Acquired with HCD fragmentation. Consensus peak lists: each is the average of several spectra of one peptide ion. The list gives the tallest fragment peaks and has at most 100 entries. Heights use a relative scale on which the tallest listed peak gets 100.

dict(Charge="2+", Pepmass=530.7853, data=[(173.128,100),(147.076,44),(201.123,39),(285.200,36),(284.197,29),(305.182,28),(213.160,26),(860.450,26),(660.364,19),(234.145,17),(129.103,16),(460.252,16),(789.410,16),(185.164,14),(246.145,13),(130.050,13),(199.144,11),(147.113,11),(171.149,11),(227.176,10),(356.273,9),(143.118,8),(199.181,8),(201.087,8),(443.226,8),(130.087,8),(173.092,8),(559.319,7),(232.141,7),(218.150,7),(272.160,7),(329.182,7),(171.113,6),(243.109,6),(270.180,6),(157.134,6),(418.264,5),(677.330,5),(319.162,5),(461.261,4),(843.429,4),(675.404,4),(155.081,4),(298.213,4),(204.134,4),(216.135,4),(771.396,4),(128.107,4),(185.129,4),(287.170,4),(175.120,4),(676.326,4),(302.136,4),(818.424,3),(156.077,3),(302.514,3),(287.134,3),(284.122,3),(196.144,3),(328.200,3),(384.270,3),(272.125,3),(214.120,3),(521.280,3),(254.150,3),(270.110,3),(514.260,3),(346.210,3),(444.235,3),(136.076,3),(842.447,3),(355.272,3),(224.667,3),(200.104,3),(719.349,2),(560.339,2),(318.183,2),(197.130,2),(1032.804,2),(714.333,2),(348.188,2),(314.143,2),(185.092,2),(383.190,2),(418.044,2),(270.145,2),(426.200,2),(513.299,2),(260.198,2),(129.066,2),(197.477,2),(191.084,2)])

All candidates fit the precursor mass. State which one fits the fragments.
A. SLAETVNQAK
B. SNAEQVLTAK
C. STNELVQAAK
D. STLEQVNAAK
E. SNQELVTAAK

It's A: SLAETVNQAK. Matched fragment ions of the b and y series: 11 for A, 3 for B, 3 for C, 3 for D and 3 for E.

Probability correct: 0.99
Peak annotations: 173.128: a2, 201.123: b2, 860.450: y8, 660.364: y6, 129.103: y1-H2O, 460.252: y4, 789.410: y7, 147.113: y1, 443.226: y4-NH3, 130.087: y1-NH3, 559.319: y5, 218.150: y2, 272.160: b3, 329.182: y3-NH3, 461.261: y4+i, 843.429: b8, 771.396: y7-H2O, 302.136: int(AET), 284.122: int(AET-H2O), 328.200: y3-H2O, 254.150: b3-H2O, 346.210: y3, 444.235: y4-NH3+i, 842.447: y8-H2O, 314.143: int(NQA), 383.190: b4-H2O